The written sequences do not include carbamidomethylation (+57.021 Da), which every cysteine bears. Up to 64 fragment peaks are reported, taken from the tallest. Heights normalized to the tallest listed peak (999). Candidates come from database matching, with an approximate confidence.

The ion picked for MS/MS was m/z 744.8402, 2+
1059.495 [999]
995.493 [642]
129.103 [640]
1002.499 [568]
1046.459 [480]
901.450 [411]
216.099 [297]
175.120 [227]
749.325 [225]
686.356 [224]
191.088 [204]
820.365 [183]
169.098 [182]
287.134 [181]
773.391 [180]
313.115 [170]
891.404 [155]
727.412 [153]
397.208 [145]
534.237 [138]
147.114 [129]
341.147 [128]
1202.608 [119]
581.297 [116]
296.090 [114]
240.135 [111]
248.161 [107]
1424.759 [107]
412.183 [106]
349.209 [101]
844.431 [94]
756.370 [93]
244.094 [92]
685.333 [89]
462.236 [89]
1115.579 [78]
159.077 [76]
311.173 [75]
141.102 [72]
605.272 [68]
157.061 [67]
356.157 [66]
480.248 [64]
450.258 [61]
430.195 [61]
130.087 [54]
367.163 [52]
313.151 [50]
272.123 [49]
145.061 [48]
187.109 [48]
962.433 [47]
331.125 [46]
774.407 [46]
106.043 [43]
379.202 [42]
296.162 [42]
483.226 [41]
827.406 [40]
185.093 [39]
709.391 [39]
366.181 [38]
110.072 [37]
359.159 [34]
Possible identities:
- GDVSAPAAAGSAPM(ox)DR (prob. 99%)
Elemental formula: C59H97N19O24S
Calculated monoisotopic mass: 1487.6675 Da
Precursor mass error: -1.1 ppm
Share of listed intensity explained: 43%
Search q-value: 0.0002
Precursor neutral mass: 1487.666 Da
Residues whose order the peaks leave open: G1-V3, G10-S11, P13-D15
Annotation: 145.061 -> a2, 175.120 -> y1, 216.099 -> internal AGS, 240.135 -> internal APA, 272.123 -> b3, 287.134 -> internal AAGS, 311.173 -> internal APAA, 313.151 -> internal GSAP, 341.147 -> b4-H2O, 359.159 -> b4, 412.183 -> b5-H2O, 430.195 -> b5, 534.237 -> y4, 605.272 -> y5, 685.333 -> y7-CH4SO, 749.325 -> y7, 756.370 -> y8-CH4SO, 820.365 -> y8, 827.406 -> y9-CH4SO, 891.404 -> y9, 962.433 -> y10, 995.493 -> y11-CH4SO, 1059.495 -> y11

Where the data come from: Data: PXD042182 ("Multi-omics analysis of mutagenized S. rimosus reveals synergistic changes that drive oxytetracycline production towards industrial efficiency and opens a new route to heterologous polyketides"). The material is from Streptomyces rimosus subsp. rimosus. Sample details: material: cells. The protease used was trypsin. The data come from Q Exactive HF. Fragments with a clear isotope pattern were recalculated as singly charged ions.